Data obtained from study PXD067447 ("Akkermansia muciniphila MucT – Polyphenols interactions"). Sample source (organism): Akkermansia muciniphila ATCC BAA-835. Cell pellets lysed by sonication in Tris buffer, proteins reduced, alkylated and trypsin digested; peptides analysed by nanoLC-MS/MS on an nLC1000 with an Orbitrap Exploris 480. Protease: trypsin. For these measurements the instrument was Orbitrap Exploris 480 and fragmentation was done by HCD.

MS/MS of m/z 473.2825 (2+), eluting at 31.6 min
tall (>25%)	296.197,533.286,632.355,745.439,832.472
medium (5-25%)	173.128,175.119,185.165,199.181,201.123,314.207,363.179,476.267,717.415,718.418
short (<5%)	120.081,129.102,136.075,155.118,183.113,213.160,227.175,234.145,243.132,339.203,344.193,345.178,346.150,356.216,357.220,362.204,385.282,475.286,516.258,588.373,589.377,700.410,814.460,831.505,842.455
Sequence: LSLVGIGMR, probability 0.99
Molecular formula: C41H76N12O11S
Monoisotopic mass: 944.5477 Da
Mass error: +2.9 ppm
Share of listed intensity explained: 78%
Backbone bonds with an ion: 7 of 8
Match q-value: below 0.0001
From protein: Aspartokinase (Amuc_1965, B2UNR2)
Protein positions: 343-351
Measured neutral mass: 944.550 Da
Order taken from the database: G7-M8
Labelled peaks: 175.119 is y1 +R, 363.179 is y3 +GM, 476.267 is y4 +I, 533.286 is y5 +G, 632.355 is y6 +V, 745.439 is y7 +L, 832.472 is y8 +S, 201.123 is b2 +LS, 314.207 is b3 +L, 516.258 is y5-17, 814.460 is y8-18, 183.113 is b2-18, 296.197 is b3-18, 173.128 is a2, 185.165 is int LV-28, 213.160 is int LV